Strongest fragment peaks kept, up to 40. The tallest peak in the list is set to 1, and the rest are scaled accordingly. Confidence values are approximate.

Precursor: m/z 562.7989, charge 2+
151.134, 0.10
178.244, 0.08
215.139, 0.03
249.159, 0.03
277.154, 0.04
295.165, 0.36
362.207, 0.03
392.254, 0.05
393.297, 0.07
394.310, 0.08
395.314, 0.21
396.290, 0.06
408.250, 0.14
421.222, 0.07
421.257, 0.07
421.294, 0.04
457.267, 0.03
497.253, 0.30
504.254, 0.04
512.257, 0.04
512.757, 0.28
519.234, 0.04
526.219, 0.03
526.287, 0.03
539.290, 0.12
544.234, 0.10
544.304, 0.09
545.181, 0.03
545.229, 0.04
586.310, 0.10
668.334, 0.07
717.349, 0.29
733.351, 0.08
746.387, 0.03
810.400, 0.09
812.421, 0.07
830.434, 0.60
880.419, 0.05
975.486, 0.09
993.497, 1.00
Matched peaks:
215.139,b2
277.154,y2-H2O
295.165,y2
408.250,y3
457.267,b4
539.290,y4
586.310,b5
668.334,y5
717.349,b6
812.421,b7-H2O
830.434,b7
975.486,b8-H2O
993.497,b8
Peptide call: TLIEEMLYL
Posterior probability: 99%
Mods: none | Precursor error: -0.2 ppm | Source protein: E3 ubiquitin-protein ligase UBR2 (UBR2, Q8IWV8) | Neutral mass: 1123.583 Da

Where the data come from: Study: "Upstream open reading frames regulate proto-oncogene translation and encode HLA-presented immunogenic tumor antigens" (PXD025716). Source organism: Homo sapiens. Sample details: material: CD34-enriched hematopoietic progenitor cells from mobilized blood; clinical group: benign (no hematological malignancy); extract: HLA class I peptides (W6/32 immunoaffinity); method: nano-LC-MS/MS, Orbitrap Fusion Lumos, CID, positive. Protease digestion: not performed. MS/MS fragmentation: CID.